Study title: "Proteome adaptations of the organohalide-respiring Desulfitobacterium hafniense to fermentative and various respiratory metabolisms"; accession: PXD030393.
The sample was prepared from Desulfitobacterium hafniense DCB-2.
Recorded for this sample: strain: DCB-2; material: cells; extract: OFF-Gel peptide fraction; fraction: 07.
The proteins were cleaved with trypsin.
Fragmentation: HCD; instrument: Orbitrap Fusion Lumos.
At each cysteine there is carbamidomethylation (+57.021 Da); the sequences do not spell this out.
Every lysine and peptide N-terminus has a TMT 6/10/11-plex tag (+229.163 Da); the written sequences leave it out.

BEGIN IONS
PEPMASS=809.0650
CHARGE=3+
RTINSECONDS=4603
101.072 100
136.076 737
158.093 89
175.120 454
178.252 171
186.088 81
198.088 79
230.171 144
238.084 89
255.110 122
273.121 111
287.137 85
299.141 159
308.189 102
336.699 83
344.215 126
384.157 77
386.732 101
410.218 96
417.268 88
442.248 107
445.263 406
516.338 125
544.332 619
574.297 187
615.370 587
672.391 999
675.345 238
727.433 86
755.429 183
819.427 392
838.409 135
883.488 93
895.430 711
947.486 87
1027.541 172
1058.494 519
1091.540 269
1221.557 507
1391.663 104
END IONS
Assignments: 175.120 [y1 +R] | 574.297 [y5] | 675.345 [y6 +T] | 838.409 [y7 +Y] | 895.430 [y8 +G] | 1058.494 [y9 +Y] | 1221.557 [y10 +Y] | 1391.663 [y12 +GI] | 344.215 [b1 +N] | 445.263 [b2 +T] | 544.332 [b3 +V] | 615.370 [b4 +A] | 672.391 [b5 +G] | 819.427 [b6 +M[+15.9949]] | 947.486 [b7 +Q] | 1091.540 [b9 +SG] | 158.093 [y1-NH3] | 273.121 [y2-NH3] | 755.429 [b6-CH4SO] | 883.488 [b7-CH4SO] | 1027.541 [b9-CH4SO] | 417.268 [a2] | 516.338 [a3] | 186.088 [int. GQ] | 287.137 [int. TGQ] | 384.157 [int. YYG] | 101.072 [Q immonium] | 136.076 [Y immonium] | 230.171 [cleaved tag]
Top hit: NTVAGM[+15.9949]QSGIYYGYTGQVDR - 0.99
Mods: oxidation on M6 | Chemical formula: C102[13C]4H162N27[15N]O35S | Precursor mass error: +6.1 ppm | Matched intensity: 88% | Backbone bonds with an ion: 16 of 19 | Protein's organism: Desulfitobacterium hafniense | Stretches of unproven order: G16-D19